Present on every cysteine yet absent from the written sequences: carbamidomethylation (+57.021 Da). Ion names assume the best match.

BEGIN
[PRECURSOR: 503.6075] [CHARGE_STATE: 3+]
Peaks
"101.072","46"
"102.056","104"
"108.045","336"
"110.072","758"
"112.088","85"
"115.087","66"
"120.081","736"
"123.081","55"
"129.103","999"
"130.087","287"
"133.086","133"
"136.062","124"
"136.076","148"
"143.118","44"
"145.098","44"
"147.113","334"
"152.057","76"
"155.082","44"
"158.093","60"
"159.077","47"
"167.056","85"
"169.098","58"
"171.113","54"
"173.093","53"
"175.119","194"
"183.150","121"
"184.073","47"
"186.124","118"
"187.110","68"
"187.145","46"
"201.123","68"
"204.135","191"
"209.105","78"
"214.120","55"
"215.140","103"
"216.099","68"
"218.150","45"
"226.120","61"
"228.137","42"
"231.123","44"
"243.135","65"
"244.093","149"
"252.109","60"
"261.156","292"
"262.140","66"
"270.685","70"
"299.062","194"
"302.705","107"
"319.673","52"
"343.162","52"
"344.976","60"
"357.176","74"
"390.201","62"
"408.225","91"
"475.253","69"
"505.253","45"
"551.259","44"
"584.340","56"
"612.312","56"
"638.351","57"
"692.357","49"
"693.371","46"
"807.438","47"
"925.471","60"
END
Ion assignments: {"147.11": "y1", "262.14": "y2", "475.25": "y4", "612.31": "y5", "925.47": "y8", "584.34": "b5", "129.10": "y1-H2O", "130.09": "y1-NH3", "343.16": "int. VNE", "357.18": "int. NEI", "102.06": "imm E", "110.07": "imm H"}
First choice: KVNEILAEHNVDK
Conf.: very likely
Lower-ranked matches: none found
Share of listed intensity explained: 36%
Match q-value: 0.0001
Protein match: 2-oxoglutarate reductase (NCU01439, Q7RWH3)
Protein's organism: Neurospora crassa
Stretches of unproven order: K1-I5, L6-E8, N10-V11

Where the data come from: The sample was sourced from Neurospora crassa. Sample conditions: strain: FGSC 2489; genotype: wild type; medium: Vogel's salts, pre-grown on 2% sucrose; treatment: cellobiose; dose: 0.5%; time: 2 minute; extract: IMAC phosphopeptide enrichment. Proteolytic enzyme: trypsin. The experiment used Q Exactive as its mass spectrometer.